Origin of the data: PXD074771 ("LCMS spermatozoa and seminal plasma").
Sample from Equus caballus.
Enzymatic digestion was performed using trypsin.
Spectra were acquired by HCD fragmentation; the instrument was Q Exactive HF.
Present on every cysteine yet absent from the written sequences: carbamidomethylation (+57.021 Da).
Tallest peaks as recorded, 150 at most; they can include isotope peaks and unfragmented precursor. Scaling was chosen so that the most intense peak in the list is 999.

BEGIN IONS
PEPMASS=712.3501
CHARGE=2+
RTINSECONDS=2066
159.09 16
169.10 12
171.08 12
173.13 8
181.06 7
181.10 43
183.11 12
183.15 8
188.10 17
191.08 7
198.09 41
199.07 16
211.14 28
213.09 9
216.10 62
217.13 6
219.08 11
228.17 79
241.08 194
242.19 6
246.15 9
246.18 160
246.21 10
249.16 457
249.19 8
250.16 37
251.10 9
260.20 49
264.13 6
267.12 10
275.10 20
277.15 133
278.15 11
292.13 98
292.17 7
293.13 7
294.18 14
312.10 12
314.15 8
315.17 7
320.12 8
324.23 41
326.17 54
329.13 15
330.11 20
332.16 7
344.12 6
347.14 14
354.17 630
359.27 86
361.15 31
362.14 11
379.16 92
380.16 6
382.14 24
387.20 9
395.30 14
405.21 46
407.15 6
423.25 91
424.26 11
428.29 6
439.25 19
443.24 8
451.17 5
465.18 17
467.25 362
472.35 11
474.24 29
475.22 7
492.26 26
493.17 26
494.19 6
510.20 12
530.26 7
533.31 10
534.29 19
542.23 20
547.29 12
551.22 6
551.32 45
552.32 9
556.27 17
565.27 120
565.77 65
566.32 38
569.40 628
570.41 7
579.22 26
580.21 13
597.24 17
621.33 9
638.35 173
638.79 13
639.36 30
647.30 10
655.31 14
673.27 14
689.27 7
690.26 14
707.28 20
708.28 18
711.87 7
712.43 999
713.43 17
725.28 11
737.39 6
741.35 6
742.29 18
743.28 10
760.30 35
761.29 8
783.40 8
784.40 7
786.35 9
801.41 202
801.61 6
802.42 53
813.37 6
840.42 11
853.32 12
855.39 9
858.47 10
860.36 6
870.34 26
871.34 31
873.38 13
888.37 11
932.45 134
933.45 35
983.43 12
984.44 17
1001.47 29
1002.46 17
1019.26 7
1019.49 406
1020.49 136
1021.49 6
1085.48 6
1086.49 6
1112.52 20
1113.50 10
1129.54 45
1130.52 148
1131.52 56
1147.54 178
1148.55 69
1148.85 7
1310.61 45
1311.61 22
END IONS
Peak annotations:
260.20: y2
551.32: y4
638.35: y5
801.41: y6
932.45: y7
1019.49: y8
1147.54: y9
1310.61: y10
277.15: b2
405.21: b3
786.35: b6
873.38: b7
242.19: y2-H2O
533.31: y4-H2O
534.29: y4-NH3
621.33: y5-NH3
783.40: y6-H2O
1001.47: y8-H2O
1129.54: y9-H2O
1130.52: y9-NH3
565.27: y9-H2O 2+
647.30: y10-NH3 2+
387.20: b3-H2O
474.24: b4-H2O
475.22: b4-NH3
983.43: b8-H2O
249.16: a2
188.10: QS-CO internal
191.08: SM-CO internal
198.09: QS-H2O internal
216.10: QS internal
219.08: SM internal
251.10: YS internal
264.13: YQ-CO internal
292.13: YQ internal
329.13: QSM-H2O internal
347.14: QSM internal
361.15: YQS-H2O internal
379.16: YQS internal
382.14: SMY internal
510.20: YQSM internal
250.16: a2 isotope
278.15: b2 isotope
293.13: YQ internal isotope
380.16: YQS internal isotope
552.32: y4 isotope
565.77: y9-H2O 2+ isotope
639.36: y5 isotope
802.42: y6 isotope
933.45: y7 isotope
1002.46: y8-H2O isotope
1020.49: y8 isotope
1021.49: y8 2nd isotope
1131.52: y9-NH3 isotope
1148.55: y9 isotope
1311.61: y10 isotope
ID: LYQSMYSQYLK
How sure: 0.99
Could also be: none
Modified residues: none
Elemental formula: C66H98N14O19S
Intensity explained: 43%
Bond coverage: 8 of 10
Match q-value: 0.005
Precursor neutral mass: 1422.686 Da
Residues the ladder does not order: Q8-Y9, L10-K11